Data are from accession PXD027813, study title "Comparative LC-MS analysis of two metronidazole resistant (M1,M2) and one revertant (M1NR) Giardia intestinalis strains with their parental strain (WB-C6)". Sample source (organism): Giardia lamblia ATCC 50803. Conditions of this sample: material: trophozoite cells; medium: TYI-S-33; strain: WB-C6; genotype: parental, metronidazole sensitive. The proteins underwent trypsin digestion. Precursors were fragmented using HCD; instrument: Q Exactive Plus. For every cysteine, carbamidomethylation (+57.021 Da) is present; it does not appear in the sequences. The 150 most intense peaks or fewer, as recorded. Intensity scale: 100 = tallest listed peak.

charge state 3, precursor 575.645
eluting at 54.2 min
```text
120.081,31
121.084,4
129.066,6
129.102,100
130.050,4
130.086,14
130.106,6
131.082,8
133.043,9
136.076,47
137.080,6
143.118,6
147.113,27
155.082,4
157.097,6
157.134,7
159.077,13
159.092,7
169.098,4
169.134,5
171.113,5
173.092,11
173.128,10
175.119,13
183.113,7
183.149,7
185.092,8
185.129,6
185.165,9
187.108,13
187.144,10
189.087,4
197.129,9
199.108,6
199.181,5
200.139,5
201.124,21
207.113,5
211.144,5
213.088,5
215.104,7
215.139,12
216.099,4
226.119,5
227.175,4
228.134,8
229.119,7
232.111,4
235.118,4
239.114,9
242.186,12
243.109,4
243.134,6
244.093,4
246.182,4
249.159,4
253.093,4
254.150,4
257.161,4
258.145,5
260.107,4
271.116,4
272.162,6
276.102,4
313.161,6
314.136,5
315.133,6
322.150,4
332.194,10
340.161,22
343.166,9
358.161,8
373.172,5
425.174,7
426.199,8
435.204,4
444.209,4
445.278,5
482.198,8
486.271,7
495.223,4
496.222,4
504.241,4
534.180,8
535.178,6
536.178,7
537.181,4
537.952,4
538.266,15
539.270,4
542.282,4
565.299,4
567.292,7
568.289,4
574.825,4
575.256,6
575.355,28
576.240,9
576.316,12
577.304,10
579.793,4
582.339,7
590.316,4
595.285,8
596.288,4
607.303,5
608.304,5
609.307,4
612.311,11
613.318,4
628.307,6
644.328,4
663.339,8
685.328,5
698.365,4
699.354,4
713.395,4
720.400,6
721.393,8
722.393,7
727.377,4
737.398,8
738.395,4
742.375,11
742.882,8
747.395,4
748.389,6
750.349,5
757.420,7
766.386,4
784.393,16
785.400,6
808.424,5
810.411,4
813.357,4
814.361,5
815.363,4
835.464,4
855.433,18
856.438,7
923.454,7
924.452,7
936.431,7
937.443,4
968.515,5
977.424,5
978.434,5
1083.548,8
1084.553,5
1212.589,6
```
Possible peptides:
1) LKSALEDLASDHIGQK	99%
Mods: none | Monoisotopic mass: 1723.9105 Da | Protein: Coiled-coil protein (GL50803_00113677, A0A644F1V6) | Neutral mass: 1723.913 Da
Ions assigned: 147.113 is y1 +K, 332.194 is y3 +GQ, 445.278 is y4 +I, 582.339 is y5 +H, 784.393 is y7 +SD, 855.433 is y8 +A, 968.515 is y9 +L, 1083.548 is y10 +D, 542.282 is y10^2, 1212.589 is y11 +E, 663.339 is y12^2 +L, 742.375 is y14^2 +SA, 537.952 is y15^3 +K, 242.186 is b2 +LK, 129.102 is y1-18, 130.086 is y1-17, 257.161 is y2-18, 258.145 is y2-17, 766.386 is y7-18, 130.106 is y1-18 M+1, 742.882 is y14^2 M+1, 785.400 is y7 M+1, 856.438 is y8 M+1, 1084.553 is y10 M+1